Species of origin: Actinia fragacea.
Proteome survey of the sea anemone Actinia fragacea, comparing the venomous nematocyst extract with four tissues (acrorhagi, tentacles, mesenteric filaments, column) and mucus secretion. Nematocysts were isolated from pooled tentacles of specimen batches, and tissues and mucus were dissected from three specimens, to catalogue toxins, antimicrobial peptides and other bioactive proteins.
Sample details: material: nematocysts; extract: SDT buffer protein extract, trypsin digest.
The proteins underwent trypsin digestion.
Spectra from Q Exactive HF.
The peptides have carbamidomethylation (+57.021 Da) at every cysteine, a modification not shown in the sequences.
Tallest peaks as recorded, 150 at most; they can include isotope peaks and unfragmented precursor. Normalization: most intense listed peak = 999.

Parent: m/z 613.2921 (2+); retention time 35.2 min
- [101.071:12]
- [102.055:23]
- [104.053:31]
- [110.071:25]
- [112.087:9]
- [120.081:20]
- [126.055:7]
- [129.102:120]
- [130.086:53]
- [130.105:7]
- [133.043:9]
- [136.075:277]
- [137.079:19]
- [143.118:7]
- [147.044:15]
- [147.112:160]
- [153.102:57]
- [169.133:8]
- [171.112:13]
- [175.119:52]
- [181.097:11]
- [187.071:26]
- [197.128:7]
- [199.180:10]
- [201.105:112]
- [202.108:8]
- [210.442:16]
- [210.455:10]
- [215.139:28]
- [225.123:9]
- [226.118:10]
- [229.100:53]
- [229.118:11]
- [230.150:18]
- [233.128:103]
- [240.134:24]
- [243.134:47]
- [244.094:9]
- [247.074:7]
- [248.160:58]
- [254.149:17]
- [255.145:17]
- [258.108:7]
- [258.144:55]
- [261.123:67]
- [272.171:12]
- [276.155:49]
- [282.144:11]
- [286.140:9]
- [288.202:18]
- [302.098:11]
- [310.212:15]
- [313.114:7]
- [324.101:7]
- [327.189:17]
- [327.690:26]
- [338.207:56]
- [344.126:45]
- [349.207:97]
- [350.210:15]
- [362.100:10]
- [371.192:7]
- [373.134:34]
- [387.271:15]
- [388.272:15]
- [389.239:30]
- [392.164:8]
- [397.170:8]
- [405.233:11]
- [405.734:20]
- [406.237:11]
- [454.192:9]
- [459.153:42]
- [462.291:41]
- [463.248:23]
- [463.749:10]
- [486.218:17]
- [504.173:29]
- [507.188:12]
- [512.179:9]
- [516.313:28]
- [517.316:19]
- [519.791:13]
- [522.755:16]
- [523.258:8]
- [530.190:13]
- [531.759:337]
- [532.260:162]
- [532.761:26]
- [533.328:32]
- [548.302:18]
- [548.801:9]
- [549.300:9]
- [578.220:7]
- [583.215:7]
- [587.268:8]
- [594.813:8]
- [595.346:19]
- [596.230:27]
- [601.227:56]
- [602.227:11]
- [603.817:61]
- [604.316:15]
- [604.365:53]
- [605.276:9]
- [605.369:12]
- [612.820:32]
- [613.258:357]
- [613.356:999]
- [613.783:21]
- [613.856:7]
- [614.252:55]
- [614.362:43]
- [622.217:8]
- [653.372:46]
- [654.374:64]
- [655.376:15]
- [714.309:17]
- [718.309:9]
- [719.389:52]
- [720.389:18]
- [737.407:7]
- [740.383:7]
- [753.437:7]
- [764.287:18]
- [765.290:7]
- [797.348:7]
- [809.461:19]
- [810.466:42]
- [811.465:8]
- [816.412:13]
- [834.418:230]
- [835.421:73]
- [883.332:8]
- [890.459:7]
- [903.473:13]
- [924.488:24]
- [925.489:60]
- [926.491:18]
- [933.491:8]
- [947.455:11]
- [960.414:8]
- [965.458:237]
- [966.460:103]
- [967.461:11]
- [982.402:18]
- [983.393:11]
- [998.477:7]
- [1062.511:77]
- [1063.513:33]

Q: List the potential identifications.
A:
#1 YPMDN(deam)AAITTK - 0.99

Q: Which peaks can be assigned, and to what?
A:
104.053	Imm-M
129.102	y1-H2O
130.086	y1-NH3
130.105	y1-H2O 13C
136.075	Imm-Y
137.079	Imm-Y 13C
147.112	y1
187.071	internal-N(deam)A
197.128	internal-IT-H2O
201.105	internal-PM-CO
202.108	internal-PM-CO 13C
215.139	internal-IT
229.100	internal-PM
230.150	y2-H2O
233.128	a2
247.074	internal-MD
248.160	y2
258.108	internal-N(deam)AA
261.123	b2
302.098	internal-DN(deam)A
344.126	internal-PMD
349.207	y3
350.210	y3 13C
362.100	internal-MDN(deam)
371.192	internal-N(deam)AAI
373.134	internal-DN(deam)AA
392.164	b3
459.153	internal-PMDN(deam)
462.291	y4
507.188	b4
522.755	y10-H2O++
523.258	y10-H2O++ 13C
530.190	internal-PMDN(deam)A
531.759	y10++
532.260	y10++ 13C
532.761	y10++ 13C2
533.328	y5
601.227	internal-PMDN(deam)AA
602.227	internal-PMDN(deam)AA 13C
604.365	y6
605.369	y6 13C
622.217	b5
719.389	y7
720.389	y7 13C
764.287	b7
765.290	b7 13C
816.412	y8-H2O
834.418	y8
835.421	y8 13C
947.455	y9-H2O
960.414	b9-H2O
965.458	y9
966.460	y9 13C
967.461	y9 13C2
1062.511	y10
1063.513	y10 13C